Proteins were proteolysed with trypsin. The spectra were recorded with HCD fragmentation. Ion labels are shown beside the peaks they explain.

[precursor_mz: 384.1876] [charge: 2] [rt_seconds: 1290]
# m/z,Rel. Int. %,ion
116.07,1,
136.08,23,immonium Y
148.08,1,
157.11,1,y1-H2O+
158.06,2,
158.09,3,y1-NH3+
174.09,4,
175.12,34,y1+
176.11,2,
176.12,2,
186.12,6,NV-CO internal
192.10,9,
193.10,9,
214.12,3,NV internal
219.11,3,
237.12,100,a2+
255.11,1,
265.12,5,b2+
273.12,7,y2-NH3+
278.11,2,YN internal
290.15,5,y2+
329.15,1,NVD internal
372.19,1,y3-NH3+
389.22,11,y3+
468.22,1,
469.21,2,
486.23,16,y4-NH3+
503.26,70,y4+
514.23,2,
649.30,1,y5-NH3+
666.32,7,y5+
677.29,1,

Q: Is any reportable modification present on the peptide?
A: Nope.

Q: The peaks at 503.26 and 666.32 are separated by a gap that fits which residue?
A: Measured gap 163.06 versus residue mass 163.06: a match to tyrosine (Y).

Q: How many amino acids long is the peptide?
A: 6 residues long.

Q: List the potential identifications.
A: TYNVDR (firm)

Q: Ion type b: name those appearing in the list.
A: b2.

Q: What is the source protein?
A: Intestinal-type alkaline phosphatase (ALPI, P09923), residues 101 to 106.